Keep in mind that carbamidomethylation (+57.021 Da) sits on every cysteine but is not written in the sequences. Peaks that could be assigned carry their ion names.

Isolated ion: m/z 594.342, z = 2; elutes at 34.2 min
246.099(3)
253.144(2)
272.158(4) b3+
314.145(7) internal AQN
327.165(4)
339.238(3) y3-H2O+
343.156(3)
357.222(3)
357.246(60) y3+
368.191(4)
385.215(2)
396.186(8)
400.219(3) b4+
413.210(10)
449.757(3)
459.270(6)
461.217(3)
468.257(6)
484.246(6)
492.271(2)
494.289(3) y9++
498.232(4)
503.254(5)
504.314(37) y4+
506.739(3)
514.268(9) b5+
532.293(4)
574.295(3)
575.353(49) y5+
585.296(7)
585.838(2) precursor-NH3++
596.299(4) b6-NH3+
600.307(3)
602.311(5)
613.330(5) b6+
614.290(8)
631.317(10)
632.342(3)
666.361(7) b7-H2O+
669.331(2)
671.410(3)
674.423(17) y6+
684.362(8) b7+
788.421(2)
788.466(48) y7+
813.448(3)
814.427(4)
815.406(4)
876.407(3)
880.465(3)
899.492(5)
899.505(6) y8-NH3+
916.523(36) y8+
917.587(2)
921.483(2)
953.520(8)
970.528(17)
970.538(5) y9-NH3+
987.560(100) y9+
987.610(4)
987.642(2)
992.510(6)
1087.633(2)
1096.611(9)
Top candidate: TVAQNVAFPLK
Conf.: 99%
PTMs: none
Bonds covered: 7 of 10
Protein's organism: Caulobacter vibrioides
Residues whose order the peaks leave open: T1-V2, P9-K11

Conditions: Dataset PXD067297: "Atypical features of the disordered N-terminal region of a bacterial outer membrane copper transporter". The sample was prepared from Caulobacter vibrioides NA1000. Experimental condition: strain: NA1000; medium: PYE. Protease for the digest: trypsin. Instrument of acquisition: timsTOF Pro.